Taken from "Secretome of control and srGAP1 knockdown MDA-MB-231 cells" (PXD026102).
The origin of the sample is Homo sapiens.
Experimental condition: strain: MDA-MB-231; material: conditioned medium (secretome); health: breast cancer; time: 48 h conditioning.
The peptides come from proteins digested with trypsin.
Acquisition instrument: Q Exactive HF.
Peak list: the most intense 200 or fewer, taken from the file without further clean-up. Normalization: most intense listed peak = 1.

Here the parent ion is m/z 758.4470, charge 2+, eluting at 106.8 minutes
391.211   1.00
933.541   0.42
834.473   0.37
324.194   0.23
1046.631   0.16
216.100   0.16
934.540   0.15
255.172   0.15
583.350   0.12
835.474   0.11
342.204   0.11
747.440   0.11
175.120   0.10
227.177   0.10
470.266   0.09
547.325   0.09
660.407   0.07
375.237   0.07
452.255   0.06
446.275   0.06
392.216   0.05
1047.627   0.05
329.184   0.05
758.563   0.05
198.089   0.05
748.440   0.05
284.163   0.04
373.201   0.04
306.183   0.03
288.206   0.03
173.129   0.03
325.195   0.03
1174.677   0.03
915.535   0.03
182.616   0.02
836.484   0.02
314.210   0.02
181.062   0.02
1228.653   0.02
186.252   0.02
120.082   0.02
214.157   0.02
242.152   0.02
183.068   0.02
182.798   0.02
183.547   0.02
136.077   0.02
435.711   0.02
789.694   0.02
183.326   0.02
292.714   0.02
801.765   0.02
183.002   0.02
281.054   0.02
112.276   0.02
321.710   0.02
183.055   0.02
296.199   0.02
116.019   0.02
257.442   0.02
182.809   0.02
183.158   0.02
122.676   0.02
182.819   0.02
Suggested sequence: KVQNIKMWLSLR, 0.90
Modified residues: none | Theoretical neutral mass: 1514.8755 Da | Precursor error: +2.6 ppm | Matched intensity: 22% | Cleavages seen: 5 of 11 | Protein: Protein PHTF2 (PHTF2, Q8N3S3) | Protein's organism: Homo sapiens | Neutral mass: 1514.879 Da | Order taken from the database: K1-N4, K6-L9
Peak identities:
175.120	y1
288.206	y2
375.237	y3
933.541	y7
1046.631	y8
915.535	y7-18
296.199	LSL-18 internal
314.210	LSL internal
934.540	y7 isotope
1047.627	y8 isotope